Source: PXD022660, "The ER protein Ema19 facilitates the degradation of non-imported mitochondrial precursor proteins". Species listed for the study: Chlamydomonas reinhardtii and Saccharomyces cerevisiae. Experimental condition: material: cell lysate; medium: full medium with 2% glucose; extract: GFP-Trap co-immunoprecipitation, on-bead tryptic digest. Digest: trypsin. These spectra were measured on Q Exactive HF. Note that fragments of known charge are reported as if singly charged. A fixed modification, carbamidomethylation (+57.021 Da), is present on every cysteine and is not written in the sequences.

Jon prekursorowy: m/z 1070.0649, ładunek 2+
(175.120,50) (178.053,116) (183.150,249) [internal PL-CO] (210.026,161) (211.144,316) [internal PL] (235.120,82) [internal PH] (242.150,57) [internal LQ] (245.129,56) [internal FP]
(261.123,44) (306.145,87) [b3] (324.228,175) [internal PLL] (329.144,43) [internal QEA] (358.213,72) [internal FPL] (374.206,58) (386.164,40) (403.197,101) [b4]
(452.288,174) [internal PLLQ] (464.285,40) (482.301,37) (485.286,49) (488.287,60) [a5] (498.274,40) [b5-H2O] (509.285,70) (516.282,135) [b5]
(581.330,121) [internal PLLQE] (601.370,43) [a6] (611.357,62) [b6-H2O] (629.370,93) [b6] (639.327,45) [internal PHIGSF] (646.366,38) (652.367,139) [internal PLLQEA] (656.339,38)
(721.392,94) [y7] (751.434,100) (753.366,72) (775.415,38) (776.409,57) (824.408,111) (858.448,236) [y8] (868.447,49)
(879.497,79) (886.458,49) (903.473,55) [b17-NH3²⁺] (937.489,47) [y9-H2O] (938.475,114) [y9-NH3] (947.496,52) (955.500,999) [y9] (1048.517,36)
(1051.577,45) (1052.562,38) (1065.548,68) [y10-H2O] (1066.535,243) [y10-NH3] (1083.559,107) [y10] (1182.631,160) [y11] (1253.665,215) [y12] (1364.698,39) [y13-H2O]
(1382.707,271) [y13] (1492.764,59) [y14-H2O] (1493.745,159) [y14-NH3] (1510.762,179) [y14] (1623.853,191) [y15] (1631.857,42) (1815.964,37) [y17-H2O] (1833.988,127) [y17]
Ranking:
1) SAFPLLQEAVQPHIGSFNAL (confidence 99%)
PTMs: none
Chemical formula: C99H151N25O28
Precursor mass error: -0.4 ppm
Intensity explained: 79%
Protein match: DNA-directed RNA polymerase I subunit RPA135 (RPA135, P22138)
Taxon: Saccharomyces cerevisiae
Cleavage: one end was not made by the enzyme